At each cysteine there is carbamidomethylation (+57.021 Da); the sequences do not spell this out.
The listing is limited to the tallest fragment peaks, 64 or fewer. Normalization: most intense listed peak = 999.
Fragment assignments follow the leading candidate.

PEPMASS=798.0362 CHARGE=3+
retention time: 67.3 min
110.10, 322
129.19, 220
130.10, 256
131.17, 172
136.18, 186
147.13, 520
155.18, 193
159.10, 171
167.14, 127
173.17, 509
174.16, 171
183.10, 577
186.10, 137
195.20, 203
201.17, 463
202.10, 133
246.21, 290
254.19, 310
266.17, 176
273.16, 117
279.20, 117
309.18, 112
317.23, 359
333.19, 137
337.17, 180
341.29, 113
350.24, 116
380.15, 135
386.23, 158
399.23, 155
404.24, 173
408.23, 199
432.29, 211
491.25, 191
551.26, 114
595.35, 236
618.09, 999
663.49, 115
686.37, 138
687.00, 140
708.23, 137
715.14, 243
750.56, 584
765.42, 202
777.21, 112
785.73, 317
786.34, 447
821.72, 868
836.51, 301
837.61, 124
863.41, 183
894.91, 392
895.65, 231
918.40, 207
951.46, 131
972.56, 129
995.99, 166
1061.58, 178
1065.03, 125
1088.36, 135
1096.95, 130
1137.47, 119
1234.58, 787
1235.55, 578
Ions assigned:
147.13 → y1 +K
246.21 → y2 +V
317.23 → y3 +A
159.10 → y3 2+
432.29 → y4 +D
595.35 → y5 +Y
765.42 → y7 +GL
836.51 → y8 +A
951.46 → y9 +D
1137.47 → y11 +GE
1234.58 → y12 +P
618.09 → y12 2+
686.37 → y13 2+ +H
715.14 → y14 2+ +G
750.56 → y15 2+ +A
786.34 → y16 2+ +A
821.72 → y17 2+ +A
894.91 → y18 2+ +M[+15.9949]
1096.95 → y21 2+ +ANW[+31.9898]
201.17 → b2 +LS
386.23 → b4 +AN
129.19 → y1-H2O
130.10 → y1-NH3
183.10 → b2-H2O
254.19 → b3-H2O
1065.03 → b21-H2O 2+
173.17 → a2
110.10 → Imm-H
136.18 → Imm-Y
837.61 → y8 13C
1235.55 → y12 13C
Matches:
  LSANW[+31.9898]M[+15.9949]AAAGHPGEDAGLYDAVK (0.90)
Chemical formula: C103H154N28O36S | Precursor mass error: +2.8 ppm | Matched intensity: 68% | Backbone bonds with an ion: 18 of 22 | Precursor neutral mass: 2391.087 Da

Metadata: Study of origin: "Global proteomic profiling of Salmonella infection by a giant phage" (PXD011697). Species of origin: Salmonella phage SPN3US. Sample conditions: material: cells; medium: M9CA medium with glucose. Digest: trypsin. MS/MS acquired on Orbitrap Fusion Lumos. Expect fragment mass errors of up to 0.5 m/z.